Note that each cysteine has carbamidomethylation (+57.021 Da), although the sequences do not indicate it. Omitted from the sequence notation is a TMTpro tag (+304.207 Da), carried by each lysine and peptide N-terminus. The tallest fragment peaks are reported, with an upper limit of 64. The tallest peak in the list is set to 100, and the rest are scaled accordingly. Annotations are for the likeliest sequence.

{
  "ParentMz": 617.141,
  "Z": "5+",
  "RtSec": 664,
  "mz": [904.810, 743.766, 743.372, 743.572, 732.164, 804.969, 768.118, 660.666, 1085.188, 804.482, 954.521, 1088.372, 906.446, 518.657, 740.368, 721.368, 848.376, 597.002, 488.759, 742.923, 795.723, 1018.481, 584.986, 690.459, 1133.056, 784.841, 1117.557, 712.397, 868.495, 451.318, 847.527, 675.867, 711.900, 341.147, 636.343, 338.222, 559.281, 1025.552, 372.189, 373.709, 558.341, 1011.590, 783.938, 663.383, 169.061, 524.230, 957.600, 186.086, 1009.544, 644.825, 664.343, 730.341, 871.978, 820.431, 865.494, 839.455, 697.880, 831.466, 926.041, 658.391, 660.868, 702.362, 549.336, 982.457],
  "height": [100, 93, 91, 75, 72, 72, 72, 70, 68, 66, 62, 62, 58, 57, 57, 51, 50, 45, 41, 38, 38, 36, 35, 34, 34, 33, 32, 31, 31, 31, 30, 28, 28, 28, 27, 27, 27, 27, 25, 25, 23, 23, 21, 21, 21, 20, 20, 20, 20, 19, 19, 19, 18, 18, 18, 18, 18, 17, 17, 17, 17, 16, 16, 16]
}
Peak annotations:
451.318	y_1
636.343	a_3
664.343	b_3
712.397	y_10(2+)
721.368	b_4
820.431	b_5
839.455	b_21(3+)
1009.544	y_6-NH3
Peptide call: TEEGVNLGQALLENGIIHHVSDK
Probability: 0.90
Theoretical neutral mass: 3080.6752 Da
Bonds covered: 6 of 22
Source protein: Phosphatidylinositol 3,4,5-trisphosphate-dependent Rac exchanger 1 protein (PREX1, Q8TCU6)
Species: Homo sapiens
Neutral mass: 3080.669 Da
Order not fixed by the main ion series: T1-E3, N6-E13, N14-S21

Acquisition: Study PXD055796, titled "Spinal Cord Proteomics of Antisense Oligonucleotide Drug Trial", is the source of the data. Sample: Homo sapiens. Sample conditions: run type: fraction series; material: spinal cord tissue; extract: high-pH reversed-phase peptide fraction; fraction: 86. Protein cleavage by trypsin. Measured on Orbitrap Astral (HCD).